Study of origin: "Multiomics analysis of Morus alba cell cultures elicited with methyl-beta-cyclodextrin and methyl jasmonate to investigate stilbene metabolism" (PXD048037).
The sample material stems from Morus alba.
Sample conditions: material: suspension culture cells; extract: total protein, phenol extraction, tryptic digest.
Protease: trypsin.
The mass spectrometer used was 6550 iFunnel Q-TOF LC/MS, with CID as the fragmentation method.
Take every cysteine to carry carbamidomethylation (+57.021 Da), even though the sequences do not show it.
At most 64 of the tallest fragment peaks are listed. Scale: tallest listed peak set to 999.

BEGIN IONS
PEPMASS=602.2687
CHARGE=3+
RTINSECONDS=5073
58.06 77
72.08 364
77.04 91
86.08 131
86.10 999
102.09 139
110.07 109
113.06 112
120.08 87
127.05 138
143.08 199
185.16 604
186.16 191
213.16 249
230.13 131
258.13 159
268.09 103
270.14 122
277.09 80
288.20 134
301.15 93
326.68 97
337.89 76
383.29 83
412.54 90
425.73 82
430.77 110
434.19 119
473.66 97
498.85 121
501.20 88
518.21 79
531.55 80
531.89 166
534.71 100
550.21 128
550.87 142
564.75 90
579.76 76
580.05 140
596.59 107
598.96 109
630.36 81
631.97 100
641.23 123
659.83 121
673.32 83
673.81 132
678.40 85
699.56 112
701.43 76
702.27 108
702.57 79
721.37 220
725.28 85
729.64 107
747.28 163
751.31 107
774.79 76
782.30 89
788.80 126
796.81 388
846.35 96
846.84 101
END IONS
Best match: no peptide assigned
Precursor neutral mass: 1803.784 Da